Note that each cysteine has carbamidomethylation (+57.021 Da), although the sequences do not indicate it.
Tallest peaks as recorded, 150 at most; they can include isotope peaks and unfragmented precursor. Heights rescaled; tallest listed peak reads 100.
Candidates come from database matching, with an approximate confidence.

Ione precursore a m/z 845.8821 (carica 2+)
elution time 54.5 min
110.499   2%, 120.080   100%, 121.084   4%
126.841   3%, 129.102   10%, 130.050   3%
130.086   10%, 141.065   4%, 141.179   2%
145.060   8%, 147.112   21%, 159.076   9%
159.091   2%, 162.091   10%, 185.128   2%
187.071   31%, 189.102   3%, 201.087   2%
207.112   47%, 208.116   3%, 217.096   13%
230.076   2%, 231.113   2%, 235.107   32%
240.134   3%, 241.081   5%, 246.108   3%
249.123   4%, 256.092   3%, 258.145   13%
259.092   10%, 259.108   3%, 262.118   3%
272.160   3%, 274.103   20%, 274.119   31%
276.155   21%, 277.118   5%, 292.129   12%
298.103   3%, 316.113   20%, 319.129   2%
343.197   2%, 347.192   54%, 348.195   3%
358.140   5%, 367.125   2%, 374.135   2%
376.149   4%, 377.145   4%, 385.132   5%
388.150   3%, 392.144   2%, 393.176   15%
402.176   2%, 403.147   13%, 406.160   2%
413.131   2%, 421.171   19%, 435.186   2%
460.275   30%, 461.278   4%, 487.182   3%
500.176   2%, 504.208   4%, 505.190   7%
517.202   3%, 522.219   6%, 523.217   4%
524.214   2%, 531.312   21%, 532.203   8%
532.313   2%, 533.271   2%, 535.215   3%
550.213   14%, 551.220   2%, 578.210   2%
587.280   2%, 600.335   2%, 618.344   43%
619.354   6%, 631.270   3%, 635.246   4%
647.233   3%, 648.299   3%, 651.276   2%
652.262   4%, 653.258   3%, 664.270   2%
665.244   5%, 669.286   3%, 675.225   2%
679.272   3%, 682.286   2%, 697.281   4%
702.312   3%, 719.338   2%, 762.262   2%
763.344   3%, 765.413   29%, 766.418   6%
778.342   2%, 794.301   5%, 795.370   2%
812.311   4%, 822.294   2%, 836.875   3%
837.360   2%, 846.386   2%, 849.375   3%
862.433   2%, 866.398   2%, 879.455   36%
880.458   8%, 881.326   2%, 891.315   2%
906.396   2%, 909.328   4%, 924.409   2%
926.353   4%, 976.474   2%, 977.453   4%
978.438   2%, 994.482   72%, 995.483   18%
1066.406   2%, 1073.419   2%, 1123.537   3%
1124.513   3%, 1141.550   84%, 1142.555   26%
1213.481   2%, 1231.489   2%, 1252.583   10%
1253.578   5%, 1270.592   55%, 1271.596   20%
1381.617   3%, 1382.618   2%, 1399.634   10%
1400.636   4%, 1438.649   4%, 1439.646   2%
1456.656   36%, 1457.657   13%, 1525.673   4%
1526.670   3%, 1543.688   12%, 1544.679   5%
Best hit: FSGEEFDNFSALAEK, secure, 99%
Modifications: none
Chemical formula: C76H107N17O27
Calculated mass: 1689.7522 Da
Explained intensity: 88%
Backbone bonds with an ion: 14 of 14
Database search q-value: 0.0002
Observed mass: 1689.750 Da
Marked peaks: y1 = 147.11, y2 = 276.16, y3 = 347.19, y4 = 460.28, y5 = 531.31, y6 = 618.34, y7 = 765.41, y8 = 879.46, y9 = 994.48, y10 = 1141.55, y11 = 1270.59, y12 = 1399.63, y13 = 1456.66, y14 = 1543.69, b2 = 235.11, b3 = 292.13, b4 = 421.17, b5 = 550.21, b6 = 697.28, b7 = 812.31, b8 = 926.35, b9 = 1073.42, b11 = 1231.49, y1-H2O = 129.10, y1-NH3 = 130.09, y2-H2O = 258.15, y6-H2O = 600.34, y8-NH3 = 862.43, y9-H2O = 976.47, y9-NH3 = 977.45, y10-H2O = 1123.54, y11-H2O = 1252.58, y12-H2O = 1381.62, y13-H2O = 1438.65, y14-H2O = 1525.67, y14-H2O++ = 763.34, b2-H2O = 217.10, b3-H2O = 274.12, b5-H2O = 532.20, b6-H2O = 679.27, b7-H2O = 794.30, b8-NH3 = 909.33, b11-H2O = 1213.48, a2 = 207.11, a4 = 393.18, a5 = 522.22, a6 = 669.29, precursor-H2O++ = 836.88, internal-SA-H2O = 141.07, internal-SG = 145.06, internal-SA = 159.08, internal-AL = 185.13, internal-GE = 187.07, internal-AE = 201.09, internal-DN = 230.08, internal-EE-H2O = 241.08, internal-EF-CO = 249.12, internal-SGE-H2O = 256.09, internal-EE = 259.09, internal-EF-H2O = 259.11, internal-NF = 262.12, internal-SAL = 272.16, internal-SGE = 274.10, internal-EF = 277.12, internal-GEE-H2O = 298.10, internal-GEE = 316.11, internal-SALA = 343.20, internal-EFD-H2O = 374.14, internal-FDN = 377.15, internal-EEF-H2O = 388.15, internal-EFD = 392.14, internal-SGEE = 403.15, internal-EEF = 406.16, internal-FDNF = 524.21, imm F = 120.08, imm F iso1 = 121.08, a2 iso1 = 208.12, y3 iso1 = 348.20, y4 iso1 = 461.28, a5 iso1 = 523.22, y5 iso1 = 532.31, b5 iso1 = 551.22, y7 iso1 = 766.42, y8 iso1 = 880.46, y9 iso1 = 995.48, y10 iso1 = 1142.56, y11-H2O iso1 = 1253.58, y11 iso1 = 1271.60, y12-H2O iso1 = 1382.62, y12 iso1 = 1400.64, y13-H2O iso1 = 1439.65, y13 iso1 = 1457.66, y14-H2O iso1 = 1526.67, y14 iso1 = 1544.68

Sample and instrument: Experimental condition: organism: Glycine max; material: soybean protein isolate; extract: alkaline extraction, acid precipitation, soluble at pH 7.2, ultrafiltration 3 kDa. Digestion protease: trypsin. Setup: Orbitrap Exploris 480, HCD.